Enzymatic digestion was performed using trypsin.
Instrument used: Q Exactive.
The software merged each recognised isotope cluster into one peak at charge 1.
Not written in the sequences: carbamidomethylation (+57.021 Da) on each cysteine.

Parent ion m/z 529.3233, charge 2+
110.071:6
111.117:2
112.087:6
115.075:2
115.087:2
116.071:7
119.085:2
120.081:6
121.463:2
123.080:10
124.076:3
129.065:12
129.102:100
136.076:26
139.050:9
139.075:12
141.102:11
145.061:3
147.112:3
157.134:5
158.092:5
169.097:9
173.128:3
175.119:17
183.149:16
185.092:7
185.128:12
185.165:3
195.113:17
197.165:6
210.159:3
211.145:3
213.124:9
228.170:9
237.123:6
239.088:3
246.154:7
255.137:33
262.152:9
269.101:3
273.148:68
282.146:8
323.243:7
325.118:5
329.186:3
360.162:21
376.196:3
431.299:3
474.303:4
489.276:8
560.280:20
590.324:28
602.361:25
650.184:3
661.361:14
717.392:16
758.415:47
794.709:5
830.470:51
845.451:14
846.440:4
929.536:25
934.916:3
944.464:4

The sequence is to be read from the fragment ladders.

Neutral precursor mass: 1056.632 Da, from m/z 529.3233 at charge 2+.

For the y series, read from the C-terminus and start from water plus a proton (19.018):
y1 175.119: +156.101 = R
y2 262.152: +87.033 = S
y4 474.303: +212.151 = possibly L/I + V
y5 602.361: +128.058 = Q
y6 717.392: +115.031 = D
y7 830.470: +113.078 = L/I
y8 929.536: +99.066 = V
From the last y ion up to MH+: 128.10 = K

Putting the steps together: KVLDQ<gap 212.151>SR. This is not a full sequence. L stands for leucine or isoleucine, which have the same mass.

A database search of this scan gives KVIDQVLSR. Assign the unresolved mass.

212.151: VL, 212.152 by calculation
Total: 1056.629 Da calculated, 1056.632 Da from the precursor.

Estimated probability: 99%
Identified fragments:
175.119 → y1
262.152 → y2
474.303 → y4
602.361 → y5
717.392 → y6
830.470 → y7
929.536 → y8
228.170 → b2
158.092 → y1-17
210.159 → b2-18
211.145 → b2-17
323.243 → b3-18
112.087 → imm(R-17)